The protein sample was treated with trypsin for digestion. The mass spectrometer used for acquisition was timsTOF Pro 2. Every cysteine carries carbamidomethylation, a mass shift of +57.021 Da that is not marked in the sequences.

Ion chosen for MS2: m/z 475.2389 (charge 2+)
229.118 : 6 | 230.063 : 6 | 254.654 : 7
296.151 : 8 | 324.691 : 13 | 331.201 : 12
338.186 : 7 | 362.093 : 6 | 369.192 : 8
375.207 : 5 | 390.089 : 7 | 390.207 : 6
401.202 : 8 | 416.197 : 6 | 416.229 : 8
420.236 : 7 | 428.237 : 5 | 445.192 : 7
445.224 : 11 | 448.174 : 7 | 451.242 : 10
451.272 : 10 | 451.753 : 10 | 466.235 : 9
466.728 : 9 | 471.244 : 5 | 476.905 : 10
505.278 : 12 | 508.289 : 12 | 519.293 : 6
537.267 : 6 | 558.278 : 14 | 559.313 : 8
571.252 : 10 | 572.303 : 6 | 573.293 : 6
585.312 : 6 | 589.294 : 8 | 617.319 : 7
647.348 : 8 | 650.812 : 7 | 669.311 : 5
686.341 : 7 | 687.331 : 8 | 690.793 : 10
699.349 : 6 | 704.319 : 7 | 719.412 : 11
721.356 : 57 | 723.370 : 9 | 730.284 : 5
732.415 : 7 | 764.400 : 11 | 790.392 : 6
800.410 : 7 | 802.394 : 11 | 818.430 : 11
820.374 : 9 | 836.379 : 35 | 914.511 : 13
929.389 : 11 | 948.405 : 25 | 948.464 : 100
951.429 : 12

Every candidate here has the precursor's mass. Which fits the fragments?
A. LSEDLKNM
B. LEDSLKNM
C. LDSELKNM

Choice C, LDSELKNM. Series b and y, matched ions: 5 for A, 5 for B and 7 for C.

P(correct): 0.98
Peak identities:
mz,ion
721.36,y6
836.38,y7
558.28,b5
505.28,y4
466.73,precursor-NH3²⁺
466.24,precursor-H2O²⁺
445.19,b4
704.32,y6-NH3
800.41,b7
229.12,b2